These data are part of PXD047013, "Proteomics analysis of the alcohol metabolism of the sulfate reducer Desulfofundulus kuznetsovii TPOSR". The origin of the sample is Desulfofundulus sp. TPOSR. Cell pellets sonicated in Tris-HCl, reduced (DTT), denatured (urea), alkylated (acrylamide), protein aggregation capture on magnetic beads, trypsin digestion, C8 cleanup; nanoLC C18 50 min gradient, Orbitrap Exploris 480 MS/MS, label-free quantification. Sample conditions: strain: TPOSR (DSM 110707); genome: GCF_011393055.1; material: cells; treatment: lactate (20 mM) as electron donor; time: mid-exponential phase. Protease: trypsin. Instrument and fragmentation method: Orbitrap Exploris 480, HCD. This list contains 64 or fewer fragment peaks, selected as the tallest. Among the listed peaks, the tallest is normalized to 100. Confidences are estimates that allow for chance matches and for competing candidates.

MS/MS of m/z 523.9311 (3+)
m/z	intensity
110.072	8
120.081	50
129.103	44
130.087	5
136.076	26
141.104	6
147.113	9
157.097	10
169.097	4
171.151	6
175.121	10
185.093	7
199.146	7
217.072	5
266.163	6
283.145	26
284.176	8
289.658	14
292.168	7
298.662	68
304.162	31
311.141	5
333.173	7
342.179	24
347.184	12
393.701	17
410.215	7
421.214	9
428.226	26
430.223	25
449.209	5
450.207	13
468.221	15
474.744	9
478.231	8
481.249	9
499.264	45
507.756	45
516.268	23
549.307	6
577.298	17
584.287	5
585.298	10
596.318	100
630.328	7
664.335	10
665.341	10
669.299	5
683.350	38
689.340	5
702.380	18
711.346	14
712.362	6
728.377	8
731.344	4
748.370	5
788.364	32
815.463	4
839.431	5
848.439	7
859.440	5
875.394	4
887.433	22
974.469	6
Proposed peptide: FYKYEGVSPAGSHK - firm, 99%
Mods: none
Formula: C73H104N18O21
Calculated monoisotopic mass: 1568.7623 Da
Precursor error: +5.8 ppm
Intensity explained: 65%
Bond coverage: 9 of 13
Stretches of unproven order: F1-Y2, K3-E5, G11-S12
Marked peaks: 596.318 y6, 298.662 y6^2, 120.081 immonium F, 499.264 y5, 129.103 y1-18, 683.350 y7, 788.364 b6, 283.145 a2, 136.076 immonium Y, 428.226 y4, 342.179 y7^2, 887.433 b7, 289.658 y6-18^2, 157.097 internal-GV, 665.341 y7-18, 481.249 y5-18, 147.113 y1, 110.072 immonium H, 284.176 y2, 478.231 internal-KYEG, 185.093 internal-SP, 410.215 y4-18, 630.328 y12^2, 292.168 internal-YK, 333.173 y7-18^2, 141.104 internal-PA-28, 974.469 b8, 266.163 y2-18, 130.087 y1-17, 311.141 b2, 584.287 b4-18, 859.440 a7, 731.344 b5, 169.097 internal-PA